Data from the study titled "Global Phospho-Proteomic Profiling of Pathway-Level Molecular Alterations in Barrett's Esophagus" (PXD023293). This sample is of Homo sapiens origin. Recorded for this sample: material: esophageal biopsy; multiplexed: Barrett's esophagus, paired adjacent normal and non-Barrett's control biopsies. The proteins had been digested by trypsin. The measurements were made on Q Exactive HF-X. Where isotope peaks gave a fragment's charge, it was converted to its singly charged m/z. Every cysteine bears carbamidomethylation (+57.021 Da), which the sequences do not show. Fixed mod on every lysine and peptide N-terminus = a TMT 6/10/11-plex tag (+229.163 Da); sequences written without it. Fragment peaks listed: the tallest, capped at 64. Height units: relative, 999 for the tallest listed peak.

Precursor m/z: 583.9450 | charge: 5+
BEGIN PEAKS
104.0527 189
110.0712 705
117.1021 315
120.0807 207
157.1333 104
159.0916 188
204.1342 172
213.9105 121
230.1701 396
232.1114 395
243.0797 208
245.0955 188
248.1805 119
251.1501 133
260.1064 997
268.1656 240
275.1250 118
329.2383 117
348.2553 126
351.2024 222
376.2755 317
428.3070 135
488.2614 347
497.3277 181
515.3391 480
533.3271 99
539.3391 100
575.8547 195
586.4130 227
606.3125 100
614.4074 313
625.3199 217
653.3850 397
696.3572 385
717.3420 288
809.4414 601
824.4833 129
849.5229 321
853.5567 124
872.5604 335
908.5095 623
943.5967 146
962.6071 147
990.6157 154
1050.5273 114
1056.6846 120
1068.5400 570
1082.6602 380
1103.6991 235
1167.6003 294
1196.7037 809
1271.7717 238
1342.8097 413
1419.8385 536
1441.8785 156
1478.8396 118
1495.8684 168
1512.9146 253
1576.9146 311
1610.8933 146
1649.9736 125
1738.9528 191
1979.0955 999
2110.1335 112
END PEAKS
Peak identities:
- 110.0712: Imm-H
- 159.0916: Imm-W
- 230.1701: cleaved tag
- 329.2383: b1
- 376.2755: y1
- 428.3070: b2
- 497.3277: b3-H2O
- 515.3391: b3
- 539.3391: y2
- 586.4130: a4
- 614.4074: b4
- 1082.6602: y5
- 1196.7037: y6
- 1478.8396: y8-NH3
- 1495.8684: y8
- 1610.8933: y9
- 1738.9528: y10
Peptide call: VVSVLTVLHQDWLNGKEYK
ID confidence: 0.99
Chemical formula: C127[13C]12H222N29[15N]3O35; Theoretical neutral mass: 2914.6889 Da; Cleavages seen: 11 of 18; Residues the ladder does not order: L5-H9, W12-L13, G15-E17